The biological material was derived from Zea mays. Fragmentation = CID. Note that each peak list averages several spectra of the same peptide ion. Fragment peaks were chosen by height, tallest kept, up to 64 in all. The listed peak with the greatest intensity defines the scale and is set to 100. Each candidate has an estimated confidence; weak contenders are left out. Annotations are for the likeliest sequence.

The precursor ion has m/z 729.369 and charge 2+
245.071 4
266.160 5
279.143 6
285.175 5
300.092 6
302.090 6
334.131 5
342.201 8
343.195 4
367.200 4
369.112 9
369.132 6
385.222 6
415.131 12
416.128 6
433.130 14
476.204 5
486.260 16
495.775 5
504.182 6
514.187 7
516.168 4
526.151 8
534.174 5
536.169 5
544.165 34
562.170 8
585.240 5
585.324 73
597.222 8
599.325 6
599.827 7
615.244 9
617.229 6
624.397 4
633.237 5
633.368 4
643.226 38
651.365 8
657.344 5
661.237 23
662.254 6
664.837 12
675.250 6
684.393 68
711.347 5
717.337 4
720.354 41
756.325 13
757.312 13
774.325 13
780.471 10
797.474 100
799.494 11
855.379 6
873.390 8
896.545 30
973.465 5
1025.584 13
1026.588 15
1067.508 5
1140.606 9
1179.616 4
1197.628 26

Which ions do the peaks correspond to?
797.474: y(7), 585.324: y(5), 684.393: y(6), 720.354: precursor-H2O^2+, 643.226: b(6)-H2O, 544.165: b(5)-H2O, 896.545: y(8), 1197.628: y(11), 661.237: b(6), 486.260: y(4), 1026.588: y(9) isotope, 433.130: b(4), 774.325: b(7), 1025.584: y(9), 664.837: y(12)^2+, 1140.606: y(10), 562.170: b(5), 342.201: int(EVL), 873.390: b(8), 599.827: y(11)^2+ isotope, 599.325: y(11)^2+, 302.090: int(GDE), 855.379: b(8)-H2O, 300.092: b(3)-H2O, 633.237: a(6), 266.160: y(2)-H2O, 534.174: a(5), 1179.616: y(11)-H2O, 367.200: y(3)-H2O, 245.071: int(DE)

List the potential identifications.
EMGDEVLVVTTHK 99%

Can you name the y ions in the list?
y4, y5, y6, y7, y8, y9, y10, y11 and y12.

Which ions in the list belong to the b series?
b4, b5, b6, b7 and b8.

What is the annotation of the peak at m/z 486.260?
The peak at m/z 486.260 is the ion y(4), which here means the last 4 residues (TTHK), charge 1+.

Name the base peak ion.
At m/z 797.474 the ion is y(7), which denotes the last 7 residues (LVVTTHK), charge 1+.